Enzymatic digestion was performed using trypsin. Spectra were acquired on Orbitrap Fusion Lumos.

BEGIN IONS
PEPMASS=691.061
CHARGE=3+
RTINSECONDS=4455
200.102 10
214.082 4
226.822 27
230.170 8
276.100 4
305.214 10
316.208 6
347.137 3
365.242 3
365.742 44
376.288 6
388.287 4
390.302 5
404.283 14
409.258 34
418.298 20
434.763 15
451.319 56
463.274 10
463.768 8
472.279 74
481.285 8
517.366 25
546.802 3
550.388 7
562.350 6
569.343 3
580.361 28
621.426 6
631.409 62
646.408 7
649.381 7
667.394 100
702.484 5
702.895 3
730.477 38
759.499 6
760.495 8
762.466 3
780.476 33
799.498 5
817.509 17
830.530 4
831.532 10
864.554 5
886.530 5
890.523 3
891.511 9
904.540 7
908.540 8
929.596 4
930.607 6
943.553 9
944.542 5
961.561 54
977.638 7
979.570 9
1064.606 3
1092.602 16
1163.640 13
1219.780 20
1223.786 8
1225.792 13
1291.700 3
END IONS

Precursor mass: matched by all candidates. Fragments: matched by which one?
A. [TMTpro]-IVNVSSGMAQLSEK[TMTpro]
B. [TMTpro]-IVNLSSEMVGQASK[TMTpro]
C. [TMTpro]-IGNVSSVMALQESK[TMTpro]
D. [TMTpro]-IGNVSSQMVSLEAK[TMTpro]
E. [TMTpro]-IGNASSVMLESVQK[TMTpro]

The peptide is [TMTpro]-IVNVSSGMAQLSEK[TMTpro] (A). Compare the matched b and y ions: 16 for A, 5 for B, 8 for C, 2 for D and 2 for E.

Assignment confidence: almost certain
Fragment assignments:
200.102	AQ internal
276.100	SGM internal
305.214	intact tag
347.137	SGMA internal
390.302	a1
418.298	b1
451.319	y1
481.285	y6-18^2
517.366	b2
546.802	y7-18^2
562.350	y2-18
580.361	y2
631.409	b3
649.381	y3-18
667.394	y3
702.484	a4
730.477	b4
762.466	y4-18
780.476	y4
799.498	b5-18
817.509	b5
886.530	b6-18
890.523	y5-18
891.511	y5-17
904.540	b6
908.540	y5
943.553	b7-18
944.542	b7-17
961.561	b7
979.570	y6
1064.606	a8
1092.602	b8
1163.640	b9
1291.700	b10